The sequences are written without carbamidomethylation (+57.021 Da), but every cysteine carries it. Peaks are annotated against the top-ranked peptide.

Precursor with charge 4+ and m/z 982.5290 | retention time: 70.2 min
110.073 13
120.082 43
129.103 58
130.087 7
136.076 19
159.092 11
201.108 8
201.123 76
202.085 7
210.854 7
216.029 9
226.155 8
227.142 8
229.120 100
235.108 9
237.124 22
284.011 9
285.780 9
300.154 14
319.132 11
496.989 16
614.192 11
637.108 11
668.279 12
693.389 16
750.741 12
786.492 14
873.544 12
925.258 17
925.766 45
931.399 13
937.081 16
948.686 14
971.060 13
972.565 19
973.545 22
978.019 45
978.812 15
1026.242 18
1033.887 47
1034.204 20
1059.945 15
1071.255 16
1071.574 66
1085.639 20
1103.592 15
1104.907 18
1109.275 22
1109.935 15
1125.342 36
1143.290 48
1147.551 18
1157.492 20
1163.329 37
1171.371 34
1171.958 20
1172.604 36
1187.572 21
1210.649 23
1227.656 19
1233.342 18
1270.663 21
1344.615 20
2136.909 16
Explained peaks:
b(2) 229.12
a(2) 201.12
precursor-NH3++++ 978.02
imm F 120.08
y(16)++ 973.55
y(9) 1085.64
y(8) 972.57
y(32)+++ 1233.34
y(32)++++ 925.26
y(27)+++ 1071.26
y(7) 786.49
b(3) 300.15
imm H 110.07
imm W 159.09
First choice: VEANSTLLNVHIVFEGEKEFDQNVKLWGVIDVKR with an M+1 precursor [toss-up, 55%]
Precursor neutral mass: 3926.087 Da (M+1 peak)

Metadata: Source organism: Homo sapiens. The sample was digested using trypsin. MS/MS fragmentation: HCD.